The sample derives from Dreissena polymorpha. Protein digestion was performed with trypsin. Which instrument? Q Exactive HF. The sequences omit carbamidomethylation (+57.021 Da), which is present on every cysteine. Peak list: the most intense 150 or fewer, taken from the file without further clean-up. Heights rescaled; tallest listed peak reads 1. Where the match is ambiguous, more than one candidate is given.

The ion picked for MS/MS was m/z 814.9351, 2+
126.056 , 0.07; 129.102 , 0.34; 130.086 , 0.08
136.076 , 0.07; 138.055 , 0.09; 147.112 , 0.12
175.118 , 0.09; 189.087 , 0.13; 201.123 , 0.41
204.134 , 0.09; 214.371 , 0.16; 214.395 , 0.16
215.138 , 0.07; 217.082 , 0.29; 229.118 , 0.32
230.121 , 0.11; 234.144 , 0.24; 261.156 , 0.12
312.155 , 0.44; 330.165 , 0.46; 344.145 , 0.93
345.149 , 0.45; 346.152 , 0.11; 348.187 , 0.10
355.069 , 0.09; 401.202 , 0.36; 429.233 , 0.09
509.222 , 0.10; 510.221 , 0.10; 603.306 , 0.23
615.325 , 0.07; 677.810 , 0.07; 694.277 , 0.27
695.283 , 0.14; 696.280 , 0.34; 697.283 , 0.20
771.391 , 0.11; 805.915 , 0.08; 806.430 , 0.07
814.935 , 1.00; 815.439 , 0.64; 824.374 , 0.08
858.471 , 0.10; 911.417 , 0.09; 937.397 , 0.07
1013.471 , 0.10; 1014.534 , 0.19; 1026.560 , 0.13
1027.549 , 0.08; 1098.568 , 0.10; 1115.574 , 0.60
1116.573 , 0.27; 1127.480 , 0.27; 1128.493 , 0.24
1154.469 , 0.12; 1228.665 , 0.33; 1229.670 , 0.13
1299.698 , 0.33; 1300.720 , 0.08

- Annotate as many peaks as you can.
  814.94 prec²⁺; 815.44 prec²⁺ isotope; 1115.57 y11; 330.17 b3; 312.16 b3-H2O; 401.20 b4; 129.10 y1-H2O; 1299.70 y13; 1228.67 y12; 217.08 b2; 1116.57 y11 isotope; 234.14 y2; 603.31 y6; 1014.53 y10; 1229.67 y12 isotope; 1026.56 b10; 189.09 a2; 147.11 y1; 771.39 y8; 1098.57 y11-NH3; 858.47 b8; 805.92 prec-H2O²⁺; 130.09 y1-NH3; 806.43 prec-NH3²⁺; 615.33 b6; 215.14 internal TL

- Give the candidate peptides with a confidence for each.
  DTLAITSRPAPGNTSK [0.99]

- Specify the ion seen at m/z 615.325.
  The m/z 615.325 peak is b6, meaning the first 6 residues (DTLAIT), charge 1+.

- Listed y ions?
  y1, y2, y6, y8, y10, y11, y12 and y13.

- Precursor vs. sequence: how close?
  Taking 814.9338 as the calculated m/z, the error equals +1.7 ppm.

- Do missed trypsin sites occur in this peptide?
  Missed sites: 0.